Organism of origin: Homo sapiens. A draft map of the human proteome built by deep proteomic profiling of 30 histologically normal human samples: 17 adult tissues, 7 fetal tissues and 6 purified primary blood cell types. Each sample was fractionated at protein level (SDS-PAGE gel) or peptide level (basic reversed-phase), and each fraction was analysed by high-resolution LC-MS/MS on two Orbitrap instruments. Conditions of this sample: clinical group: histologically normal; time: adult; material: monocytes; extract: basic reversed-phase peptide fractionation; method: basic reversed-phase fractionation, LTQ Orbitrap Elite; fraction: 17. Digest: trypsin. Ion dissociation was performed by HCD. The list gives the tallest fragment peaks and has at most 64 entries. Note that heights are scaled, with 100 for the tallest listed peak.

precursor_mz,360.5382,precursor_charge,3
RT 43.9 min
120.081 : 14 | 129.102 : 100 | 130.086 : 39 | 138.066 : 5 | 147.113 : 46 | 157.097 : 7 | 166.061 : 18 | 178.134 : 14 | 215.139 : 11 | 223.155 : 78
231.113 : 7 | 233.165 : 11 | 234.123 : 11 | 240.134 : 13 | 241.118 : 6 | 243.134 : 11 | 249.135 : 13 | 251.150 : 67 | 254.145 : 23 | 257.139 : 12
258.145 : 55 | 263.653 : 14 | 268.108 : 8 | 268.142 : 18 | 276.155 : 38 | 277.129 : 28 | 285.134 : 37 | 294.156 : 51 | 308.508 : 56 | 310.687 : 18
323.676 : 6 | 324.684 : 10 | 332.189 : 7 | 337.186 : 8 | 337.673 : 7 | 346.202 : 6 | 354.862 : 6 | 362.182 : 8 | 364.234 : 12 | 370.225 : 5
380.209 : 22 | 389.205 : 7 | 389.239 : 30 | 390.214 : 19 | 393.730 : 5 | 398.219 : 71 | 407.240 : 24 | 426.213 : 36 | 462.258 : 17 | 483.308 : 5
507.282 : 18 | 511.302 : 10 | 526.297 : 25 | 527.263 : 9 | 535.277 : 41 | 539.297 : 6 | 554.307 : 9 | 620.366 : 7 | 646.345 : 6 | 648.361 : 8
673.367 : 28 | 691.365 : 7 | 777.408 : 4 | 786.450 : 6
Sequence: [Carbamyl]-LHIFHIEK
Posterior probability: 0.99
Runners-up: none
Monoisotopic mass: 1078.5924 Da
Bond coverage: 7 of 7
Taxon: Homo sapiens
Neutral mass: 1078.593 Da
Explained peaks:
120.081 → Imm-F
129.102 → a1
130.086 → y1-NH3
147.113 → y1
157.097 → b1
215.139 → int. IE-CO
223.155 → int. HI-CO
243.134 → int. IE
251.150 → int. HI
257.139 → int. FH-CO
258.145 → y2-H2O
263.653 → y4^2
276.155 → y2
285.134 → int. FH
294.156 → b2
308.508 → y7^3
337.186 → y5^2
354.862 → parent-NH3^3
389.239 → y3
393.730 → y6^2
398.219 → int. HIF
407.240 → b3
462.258 → y7^2
511.302 → int. IFHI
526.297 → y4
527.263 → int. FHIE
535.277 → int. HIFH
554.307 → b4
673.367 → y5
691.365 → b5
786.450 → y6